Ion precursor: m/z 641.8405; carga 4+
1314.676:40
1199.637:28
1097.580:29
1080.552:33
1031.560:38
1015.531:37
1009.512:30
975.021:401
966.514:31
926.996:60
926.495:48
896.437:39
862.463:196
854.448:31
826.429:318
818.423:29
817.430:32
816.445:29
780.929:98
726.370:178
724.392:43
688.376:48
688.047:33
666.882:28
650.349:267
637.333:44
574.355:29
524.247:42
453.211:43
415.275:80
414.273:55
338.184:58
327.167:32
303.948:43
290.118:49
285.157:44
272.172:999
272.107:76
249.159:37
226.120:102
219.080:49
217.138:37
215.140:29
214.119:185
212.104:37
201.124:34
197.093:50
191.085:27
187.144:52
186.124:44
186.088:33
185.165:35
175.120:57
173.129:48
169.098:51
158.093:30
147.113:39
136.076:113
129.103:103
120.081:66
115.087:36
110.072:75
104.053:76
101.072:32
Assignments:
- 101.072: immonium Q
- 104.053: immonium M
- 120.081: immonium F
- 129.103: y1-H2O+
- 136.076: immonium Y
- 147.113: y1+
- 186.124: a2+
- 197.093: b2-NH3+
- 214.119: b2+
- 272.107: int(ASM-H2O)
- 285.157: b3+
- 290.118: int(ASM)
- 574.355: y5+
- 637.333: p-H2O++++
- 650.349: y16+++
- 666.882: y11++
- 688.047: y17+++
- 688.376: y17+++ iso1
- 724.392: y12++
- 780.929: y13++
- 862.463: y14++
- 926.495: y15++
- 926.996: y15++ iso1
- 966.514: y16-NH3++
- 975.021: y16++
- 1031.560: y17++
Leading candidate: VNASMLPQYIDRPVC(+57.02)FVGKLEK
Chance of being right: 0.99
Not ruled out: none
Cleavages seen: 11 of 21 | Taxon: Mus musculus | Measured neutral mass: 2563.333 Da
Looks chimeric with: SLHDALC(+57.02)VLAQTVKDPR, 3+, precursor 641.67. Ions: y1+ 175.120, b2+ 201.124, y2+ 272.172, b3+ 338.184, b4+ 453.211, b5+ 524.247, b8+ 896.437, b9+ 1009.512, b10+ 1080.552

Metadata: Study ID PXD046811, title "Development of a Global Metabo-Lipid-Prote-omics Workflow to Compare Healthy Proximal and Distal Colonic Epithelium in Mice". The sample was prepared from Mus musculus. Sample conditions: genotype: wild type; health: healthy. Proteolytic enzyme: trypsin. Mass spectrometer Q Exactive HF-X, fragmentation HCD.